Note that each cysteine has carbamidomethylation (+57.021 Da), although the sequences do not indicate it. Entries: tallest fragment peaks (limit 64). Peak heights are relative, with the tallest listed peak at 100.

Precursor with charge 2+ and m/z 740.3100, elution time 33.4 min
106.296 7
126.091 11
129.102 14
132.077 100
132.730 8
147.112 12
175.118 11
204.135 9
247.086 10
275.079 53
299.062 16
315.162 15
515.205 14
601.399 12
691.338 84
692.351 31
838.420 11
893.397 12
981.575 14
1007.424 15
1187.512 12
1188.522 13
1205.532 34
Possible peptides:
1. NCPTNSDPNFEGK (99%)
PTMs: only the fixed ones | Monoisotopic mass: 1478.6096 Da | Intensity explained: 57% | From protein: Protein MPE1 (MPE1, P35728) | Species: Saccharomyces cerevisiae | Observed mass: 1478.605 Da | Residues the ladder does not order: N1-C2, P3-T4, S6-D7, P8-E11
Annotation: y1-H2O 129.10 | y1 147.11 | y2 204.14 | a2 247.09 | b2 275.08 | y3-H2O 315.16 | int. PTNSD 515.21 | y6 691.34 | y8 893.40 | y9 1007.42 | y11-H2O 1187.51 | y11-NH3 1188.52 | y11 1205.53

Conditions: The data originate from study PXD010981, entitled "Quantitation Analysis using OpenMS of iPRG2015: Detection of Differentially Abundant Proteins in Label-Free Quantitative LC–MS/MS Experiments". The material is from Saccharomyces cerevisiae. The sample: strain: S288c (ATCC 204508); material: tryptic digest of whole cells with spiked-in protein digests; spike-in mixture: sample 1. Protein cleavage by trypsin. Instrument = Q Exactive; fragmentation = HCD.